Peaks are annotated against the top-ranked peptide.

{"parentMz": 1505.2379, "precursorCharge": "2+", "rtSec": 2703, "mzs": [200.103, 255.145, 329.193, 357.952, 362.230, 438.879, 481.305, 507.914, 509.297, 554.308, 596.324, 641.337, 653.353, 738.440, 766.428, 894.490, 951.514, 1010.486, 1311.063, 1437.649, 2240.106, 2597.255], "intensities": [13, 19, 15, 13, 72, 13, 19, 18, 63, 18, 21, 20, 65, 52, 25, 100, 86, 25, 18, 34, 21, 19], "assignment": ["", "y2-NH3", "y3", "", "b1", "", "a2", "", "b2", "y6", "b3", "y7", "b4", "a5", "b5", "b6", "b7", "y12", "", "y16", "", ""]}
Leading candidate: (itraq8)-GFSGLQGPP(ox)GPP(ox)GSP(ox)GEQGPSGASGPAGPR, speculative, 30%
Neutral mass: 3008.461 Da

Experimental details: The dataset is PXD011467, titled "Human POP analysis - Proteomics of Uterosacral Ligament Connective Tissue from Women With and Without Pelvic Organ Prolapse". Taxonomy: Homo sapiens. Experimental condition: material: uterosacral ligament connective tissue. The protease used was trypsin. Mass spectrometer used: Q Exactive.